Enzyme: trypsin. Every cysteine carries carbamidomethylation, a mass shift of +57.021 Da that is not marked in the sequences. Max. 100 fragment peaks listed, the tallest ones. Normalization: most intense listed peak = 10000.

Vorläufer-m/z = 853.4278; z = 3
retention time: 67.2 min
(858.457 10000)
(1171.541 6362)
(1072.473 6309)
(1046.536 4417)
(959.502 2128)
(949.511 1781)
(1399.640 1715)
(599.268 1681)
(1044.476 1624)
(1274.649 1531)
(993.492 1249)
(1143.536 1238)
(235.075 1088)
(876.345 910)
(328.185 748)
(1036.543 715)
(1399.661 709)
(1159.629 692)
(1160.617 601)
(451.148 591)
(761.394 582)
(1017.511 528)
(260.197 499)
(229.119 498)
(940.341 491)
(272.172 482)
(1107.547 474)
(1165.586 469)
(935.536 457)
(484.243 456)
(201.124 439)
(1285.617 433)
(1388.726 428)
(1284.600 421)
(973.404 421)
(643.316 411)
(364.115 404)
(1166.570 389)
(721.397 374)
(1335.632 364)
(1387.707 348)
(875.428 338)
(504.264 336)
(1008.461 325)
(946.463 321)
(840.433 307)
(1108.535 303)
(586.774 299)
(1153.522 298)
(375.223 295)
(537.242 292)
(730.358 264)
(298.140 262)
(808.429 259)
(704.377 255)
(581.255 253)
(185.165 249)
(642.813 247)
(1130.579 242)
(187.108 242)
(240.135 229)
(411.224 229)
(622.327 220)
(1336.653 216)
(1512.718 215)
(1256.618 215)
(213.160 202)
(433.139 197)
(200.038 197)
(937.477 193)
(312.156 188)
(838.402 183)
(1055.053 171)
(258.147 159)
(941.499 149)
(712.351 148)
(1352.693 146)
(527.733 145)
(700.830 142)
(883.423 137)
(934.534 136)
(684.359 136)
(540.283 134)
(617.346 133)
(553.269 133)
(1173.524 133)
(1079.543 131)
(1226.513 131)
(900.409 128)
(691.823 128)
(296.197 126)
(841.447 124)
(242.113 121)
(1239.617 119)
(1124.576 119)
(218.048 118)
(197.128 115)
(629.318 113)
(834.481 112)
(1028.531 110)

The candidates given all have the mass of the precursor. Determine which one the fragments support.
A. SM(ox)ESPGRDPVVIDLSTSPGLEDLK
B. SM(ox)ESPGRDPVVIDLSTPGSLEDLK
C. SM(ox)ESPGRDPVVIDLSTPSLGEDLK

Option B: SM(ox)ESPGRDPVVIDLSTPGSLEDLK. Matched fragment ions of the b and y series: 21 for A, 23 for B and 21 for C.

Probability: 0.99
Peak identities:
m/z 185.17: internal VI-CO
m/z 197.13: internal PV
m/z 201.12: internal LS
m/z 213.16: internal VI
m/z 229.12: internal ID
m/z 235.08: b2+
m/z 240.14: internal GSL-H2O
m/z 242.11: internal SPG
m/z 258.15: internal GSL
m/z 260.20: y2+
m/z 296.20: internal PVV
m/z 312.16: internal DPV
m/z 328.19: internal VID
m/z 364.12: b3+
m/z 375.22: y3+
m/z 411.22: internal DPVV
m/z 433.14: b4-H2O+
m/z 451.15: b4+
m/z 504.26: y4+
m/z 527.73: b10-H2O++
m/z 599.27: internal PGSLED
m/z 617.35: y5+
m/z 622.33: internal PGRDPV
m/z 629.32: y12-NH3++
m/z 642.81: b12++
m/z 691.82: b13-NH3++
m/z 704.38: y6+
m/z 761.39: y7+
m/z 840.43: y8-H2O+
m/z 858.46: y8+
m/z 876.35: b8+
m/z 941.50: y9-H2O+
m/z 959.50: y9+
m/z 973.40: b9+
m/z 1028.53: y10-H2O+
m/z 1044.48: a10+
m/z 1046.54: y10+
m/z 1072.47: b10+
m/z 1107.55: b11-CH4SO+
m/z 1153.52: b11-H2O+
m/z 1159.63: y11+
m/z 1171.54: b11+
m/z 1256.62: y12-H2O+
m/z 1274.65: y12+
m/z 1284.60: b12+
m/z 1387.71: y13+
m/z 1399.66: b13+
m/z 1512.72: b14+